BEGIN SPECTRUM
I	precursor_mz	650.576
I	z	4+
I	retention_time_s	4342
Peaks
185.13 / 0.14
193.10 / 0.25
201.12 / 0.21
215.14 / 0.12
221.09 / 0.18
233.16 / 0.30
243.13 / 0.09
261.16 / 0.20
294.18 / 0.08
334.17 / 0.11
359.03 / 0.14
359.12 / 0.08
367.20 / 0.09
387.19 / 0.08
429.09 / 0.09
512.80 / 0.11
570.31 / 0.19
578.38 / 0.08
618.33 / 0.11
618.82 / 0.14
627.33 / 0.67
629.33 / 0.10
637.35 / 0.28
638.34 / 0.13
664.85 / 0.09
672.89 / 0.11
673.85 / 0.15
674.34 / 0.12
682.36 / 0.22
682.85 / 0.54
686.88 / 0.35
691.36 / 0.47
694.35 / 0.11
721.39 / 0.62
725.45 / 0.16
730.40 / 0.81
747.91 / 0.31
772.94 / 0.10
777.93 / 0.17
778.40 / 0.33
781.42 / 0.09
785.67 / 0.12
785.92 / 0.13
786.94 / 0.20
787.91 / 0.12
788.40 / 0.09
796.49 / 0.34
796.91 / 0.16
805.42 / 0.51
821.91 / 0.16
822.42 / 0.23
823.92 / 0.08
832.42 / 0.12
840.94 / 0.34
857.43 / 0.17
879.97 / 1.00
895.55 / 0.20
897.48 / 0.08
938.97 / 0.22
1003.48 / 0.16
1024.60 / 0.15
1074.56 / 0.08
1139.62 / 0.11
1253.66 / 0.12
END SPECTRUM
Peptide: GYIFLEYASPAHAVDAVKNADGYK [90%]
Elemental formula: C120H175N29O36
Monoisotopic mass: 2598.2755 Da
Intensity explained: 13%
Bonds covered: 9 of 23
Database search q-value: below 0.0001
Peak annotations:
778.40	y15²⁺
193.10	a2
938.97	y18²⁺
221.09	b2
857.43	y17²⁺
821.91	y16²⁺
1003.48	y19²⁺
334.17	b3
694.35	y13²⁺
367.20	y3

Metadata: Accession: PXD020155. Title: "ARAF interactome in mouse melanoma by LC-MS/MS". The sample derives from Mus musculus. Sample details: strain: NRAS-mutated mouse melanoma cells; material: cultured melanoma cells; medium: HAM F-12 with 10% fetal bovine serum; extract: anti-ARAF immunoprecipitation, on-bead tryptic digest. Protease for the digest: trypsin. The instrument in this experiment was Q Exactive HF-X; ions were fragmented by HCD.